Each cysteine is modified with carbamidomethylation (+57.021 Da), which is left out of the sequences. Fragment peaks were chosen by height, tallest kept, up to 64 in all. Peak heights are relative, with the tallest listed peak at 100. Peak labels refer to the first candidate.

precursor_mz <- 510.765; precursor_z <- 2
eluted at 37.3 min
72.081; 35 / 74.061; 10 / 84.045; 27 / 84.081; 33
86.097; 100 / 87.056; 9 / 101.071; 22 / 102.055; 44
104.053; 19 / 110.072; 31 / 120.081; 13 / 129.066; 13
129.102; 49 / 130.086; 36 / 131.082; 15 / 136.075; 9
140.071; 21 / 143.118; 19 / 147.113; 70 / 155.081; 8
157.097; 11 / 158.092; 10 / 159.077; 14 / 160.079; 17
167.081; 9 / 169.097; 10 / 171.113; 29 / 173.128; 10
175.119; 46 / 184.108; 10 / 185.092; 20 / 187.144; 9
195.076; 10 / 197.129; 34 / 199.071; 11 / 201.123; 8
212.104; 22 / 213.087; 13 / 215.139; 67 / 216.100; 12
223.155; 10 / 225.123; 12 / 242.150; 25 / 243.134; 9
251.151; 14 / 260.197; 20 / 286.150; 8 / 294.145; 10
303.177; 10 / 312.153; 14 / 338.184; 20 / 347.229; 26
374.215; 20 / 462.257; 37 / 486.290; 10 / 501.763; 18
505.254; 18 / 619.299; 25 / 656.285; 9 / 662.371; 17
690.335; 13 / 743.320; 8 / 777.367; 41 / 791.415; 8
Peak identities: y1 +K at 147.113 | y2 +I at 260.197 | y3 +S at 347.229 | y4 +N(deam) at 462.257 | y6 +SL at 662.371 | y7 +E at 791.415 | y1-H2O at 129.102 | y1-NH3 at 130.086 | b2-H2O at 212.104 | b2-NH3 at 213.087 | b6-H2O at 656.285 | b7-H2O at 743.320 | a1 at 101.071 | precursor-H2O++ at 501.763 | T immonium at 74.061 | E-H2O immonium at 84.045 | K-NH3 immonium at 84.081 | L/I immonium at 86.097 | E immonium at 102.055
Top candidate: QTESLN(deam)SIK (99%)
Modifications: deamidation on N6 | Monoisotopic mass: 1019.5135 Da | Intensity explained: 42% | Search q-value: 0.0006 | Protein match: ATP synthase F(0) complex subunit B2, mitochondrial (asb-2, Q19126) | Position in protein: 209-217 | Stretches of unproven order: Q1-T2, S4-L5

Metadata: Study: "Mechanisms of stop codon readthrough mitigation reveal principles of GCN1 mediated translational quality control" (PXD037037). Species in the dataset: Caenorhabditis elegans and Homo sapiens. Protein cleavage by trypsin. Fragmentation by HCD; spectra measured on Q Exactive HF.